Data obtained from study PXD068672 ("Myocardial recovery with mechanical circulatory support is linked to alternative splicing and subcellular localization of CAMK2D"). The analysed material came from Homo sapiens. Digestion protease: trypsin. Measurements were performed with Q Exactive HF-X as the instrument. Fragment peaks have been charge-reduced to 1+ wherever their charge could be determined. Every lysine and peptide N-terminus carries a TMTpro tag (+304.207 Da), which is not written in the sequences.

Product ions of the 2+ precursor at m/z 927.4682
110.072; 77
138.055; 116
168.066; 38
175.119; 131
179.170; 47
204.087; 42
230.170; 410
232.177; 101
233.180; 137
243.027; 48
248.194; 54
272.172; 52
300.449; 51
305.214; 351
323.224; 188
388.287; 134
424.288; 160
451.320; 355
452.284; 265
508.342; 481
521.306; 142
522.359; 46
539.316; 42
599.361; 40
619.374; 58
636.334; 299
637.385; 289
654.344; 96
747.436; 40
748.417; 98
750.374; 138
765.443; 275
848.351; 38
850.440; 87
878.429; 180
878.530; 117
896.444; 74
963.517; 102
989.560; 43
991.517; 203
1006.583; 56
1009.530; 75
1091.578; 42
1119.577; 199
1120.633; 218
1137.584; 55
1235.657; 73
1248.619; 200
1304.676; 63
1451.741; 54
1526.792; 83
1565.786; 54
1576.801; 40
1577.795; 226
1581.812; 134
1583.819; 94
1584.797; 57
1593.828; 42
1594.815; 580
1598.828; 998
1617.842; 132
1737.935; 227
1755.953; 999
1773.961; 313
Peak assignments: y1 +K = 451.320, y2 +G = 508.342, y3 +E = 637.385, y4 +Q = 765.443, y5 +L = 878.530, y6 +Q = 1006.583, y7 +N = 1120.633, y8 +D = 1235.657, b1 +F = 452.284, b4 +S[Phospho]DN = 848.351, y3-H2O = 619.374, y4-H2O = 747.436, y4-NH3 = 748.417, y6-NH3 = 989.560, y9-H3PO4 = 1304.676, b2-H3PO4 = 521.306, b3-H3PO4 = 636.334, b4-H3PO4 = 750.374, b5-H3PO4 = 878.429, b6-H3PO4 = 991.517, b7-H3PO4 = 1119.577, b8-H3PO4 = 1248.619, a1 = 424.288, intact tag = 305.214
Top candidate: FS[Phospho]DNQLQEGK (almost certain)
PTMs: phosphorylation on S2
Calculated monoisotopic mass: 1852.9217 Da
Mass error: +0.1 ppm
Matched intensity: 41%
Backbone bonds with an ion: 9 of 9
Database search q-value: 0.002
From protein: Transgelin-2 (TAGLN2, P37802)
Order taken from the database: none